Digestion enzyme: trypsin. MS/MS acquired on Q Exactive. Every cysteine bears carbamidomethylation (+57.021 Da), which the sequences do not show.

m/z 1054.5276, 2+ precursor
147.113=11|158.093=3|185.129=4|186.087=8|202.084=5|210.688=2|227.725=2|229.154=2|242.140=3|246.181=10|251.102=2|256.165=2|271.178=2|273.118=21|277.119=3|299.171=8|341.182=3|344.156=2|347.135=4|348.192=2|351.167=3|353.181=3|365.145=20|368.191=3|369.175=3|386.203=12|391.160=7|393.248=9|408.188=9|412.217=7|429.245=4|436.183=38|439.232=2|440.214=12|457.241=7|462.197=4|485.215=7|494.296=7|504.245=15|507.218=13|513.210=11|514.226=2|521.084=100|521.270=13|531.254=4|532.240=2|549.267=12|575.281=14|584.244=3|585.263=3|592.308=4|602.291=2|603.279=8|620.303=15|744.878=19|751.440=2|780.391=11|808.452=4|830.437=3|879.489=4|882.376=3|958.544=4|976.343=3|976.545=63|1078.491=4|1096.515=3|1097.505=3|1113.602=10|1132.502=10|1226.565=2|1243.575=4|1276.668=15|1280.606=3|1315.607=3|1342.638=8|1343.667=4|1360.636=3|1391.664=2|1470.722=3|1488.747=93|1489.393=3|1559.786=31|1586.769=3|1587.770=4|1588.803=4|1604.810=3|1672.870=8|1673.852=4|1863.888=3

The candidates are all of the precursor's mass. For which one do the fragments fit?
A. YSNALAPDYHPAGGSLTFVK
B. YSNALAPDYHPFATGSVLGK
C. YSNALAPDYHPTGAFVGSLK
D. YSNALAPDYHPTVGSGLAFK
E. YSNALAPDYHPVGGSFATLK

Pick A, YSNALAPDYHPAGGSLTFVK. Counting the matched b and y ions gives 21 for A, 16 for B, 16 for C, 16 for D and 16 for E.

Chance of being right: 99%
Peak labels:
147.113  y1
158.093  int. NA-CO
185.129  int. AL
186.087  int. NA
202.084  int. SN
229.154  y2-NH3
246.181  y2
251.102  b2
256.165  int. ALA
273.118  int. SNA
299.171  int. NAL
347.135  b3-H2O
348.192  int. TFV
365.145  b3
386.203  int. SNAL
393.248  y3
408.188  a4
436.183  b4
494.296  y4
513.210  int. PDYH
521.270  a5
531.254  b5-H2O
532.240  b5-NH3
549.267  b5
592.308  a6
602.291  b6-H2O
603.279  b6-NH3
620.303  b6
744.878  y14++
751.440  y7
780.391  y15++
808.452  y8
879.489  y9
958.544  y10-H2O
976.545  y10
1113.602  y11
1132.502  b10
1276.668  y12
1470.722  y14-H2O
1488.747  y14
1559.786  y15
1672.870  y16